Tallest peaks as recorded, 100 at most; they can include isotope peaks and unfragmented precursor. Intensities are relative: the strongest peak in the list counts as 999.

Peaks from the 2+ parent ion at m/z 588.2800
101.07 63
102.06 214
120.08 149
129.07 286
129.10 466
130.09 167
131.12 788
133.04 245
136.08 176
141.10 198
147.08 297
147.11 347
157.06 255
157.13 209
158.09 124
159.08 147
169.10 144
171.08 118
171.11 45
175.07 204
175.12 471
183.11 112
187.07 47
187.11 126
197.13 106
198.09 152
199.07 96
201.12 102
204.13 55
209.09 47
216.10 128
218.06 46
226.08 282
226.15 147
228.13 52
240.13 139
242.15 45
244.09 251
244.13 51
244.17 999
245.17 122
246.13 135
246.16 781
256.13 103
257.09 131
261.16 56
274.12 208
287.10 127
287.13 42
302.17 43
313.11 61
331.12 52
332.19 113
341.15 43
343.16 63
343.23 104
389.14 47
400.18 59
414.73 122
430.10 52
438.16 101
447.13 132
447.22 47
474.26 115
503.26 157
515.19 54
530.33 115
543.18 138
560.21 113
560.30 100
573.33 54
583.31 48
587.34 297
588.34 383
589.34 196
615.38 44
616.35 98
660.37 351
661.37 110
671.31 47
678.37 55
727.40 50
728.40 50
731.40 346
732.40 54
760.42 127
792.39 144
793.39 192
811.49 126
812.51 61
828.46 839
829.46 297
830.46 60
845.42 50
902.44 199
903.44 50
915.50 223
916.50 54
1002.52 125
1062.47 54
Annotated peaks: 129.10 -> y1-H2O, 130.09 -> y1-NH3, 133.04 -> Imm-C(cam), 147.11 -> y1, 226.15 -> y2-H2O, 244.17 -> y2, 245.17 -> y2 isotope, 246.13 -> a2, 274.12 -> b2, 343.23 -> y3, 503.26 -> y4, 543.18 -> b5-NH3, 560.21 -> b5, 616.35 -> y5, 845.42 -> y7, 902.44 -> y8, 903.44 -> y8 isotope, 1062.47 -> y9
Plausible peptides:
- LC[Carbamidomethyl]GNDIC[Carbamidomethyl]VPK: 99%
Modifications: carbamidomethylation on C2 and carbamidomethylation on C7 | Calculated mass: 1174.5475 Da | Error: -1.7 ppm | Matched intensity: 23% | Backbone bonds with an ion: 8 of 9 | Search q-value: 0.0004 | Protein's organism: Phaeodactylum tricornutum | Measured neutral mass: 1174.545 Da | Stretches of unproven order: N4-D5

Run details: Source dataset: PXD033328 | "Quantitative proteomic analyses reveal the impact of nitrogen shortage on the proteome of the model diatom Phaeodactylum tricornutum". Sample: Phaeodactylum tricornutum. Recorded for this sample: strain: Pt1 CCMP2561; material: cells; time: 7 days. Digest: trypsin. Mass spectrometer: Q Exactive HF. Fragmentation method: HCD.